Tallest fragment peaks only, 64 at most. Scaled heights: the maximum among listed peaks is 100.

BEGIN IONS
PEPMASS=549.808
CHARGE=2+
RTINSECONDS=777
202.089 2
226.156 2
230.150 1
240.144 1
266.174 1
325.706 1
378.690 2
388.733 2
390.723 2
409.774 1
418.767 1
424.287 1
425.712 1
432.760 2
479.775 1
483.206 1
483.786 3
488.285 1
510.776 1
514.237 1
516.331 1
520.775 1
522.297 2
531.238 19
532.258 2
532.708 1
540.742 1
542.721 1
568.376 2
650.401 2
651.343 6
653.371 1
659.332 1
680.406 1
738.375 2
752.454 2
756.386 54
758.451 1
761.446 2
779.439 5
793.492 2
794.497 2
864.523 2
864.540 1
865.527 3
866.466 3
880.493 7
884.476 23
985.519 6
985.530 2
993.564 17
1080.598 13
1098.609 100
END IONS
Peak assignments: y5 at 531.238, y6 at 659.332, y7 at 756.386, y7(2+) at 378.690, y8 at 884.476, y9 at 985.530, b5 at 568.376, b7 at 793.492, b8 at 864.523, b8(2+) at 432.760, b9 at 993.564, y7-H2O at 738.375, y8-H2O at 866.466, b7-NH3(2+) at 388.733, b9-H2O(2+) at 488.285, parent at 1098.609, int KP at 226.156, int TK at 230.150, int PKPQA at 522.297, int PKPQAE at 651.343
Match: LTKPKPQAES (confidence 99%)
Modified residues: none
Formula: C48H83N13O16
Share of listed intensity explained: 77%
Cleavages seen: 8 of 9
Protein: Pleiotrophin (Ptn, P63089)
Organism: Mus musculus
Precursor neutral mass: 1097.601 Da
Residues the ladder does not order: P6-Q7

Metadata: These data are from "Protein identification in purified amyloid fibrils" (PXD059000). The specimen is from Mus musculus. The study builds a transgenic mouse model expressing a human amyloidogenic immunoglobulin light chain that develops cardiac AL amyloidosis after seeding. Amyloid fibrils were purified from the heart of an affected transgenic mouse and their protein content identified by mass spectrometry. Experimental condition: health: AL amyloidosis; material: heart; extract: purified amyloid fibrils. The protease here was trypsin. Data acquired on timsTOF Pro 2.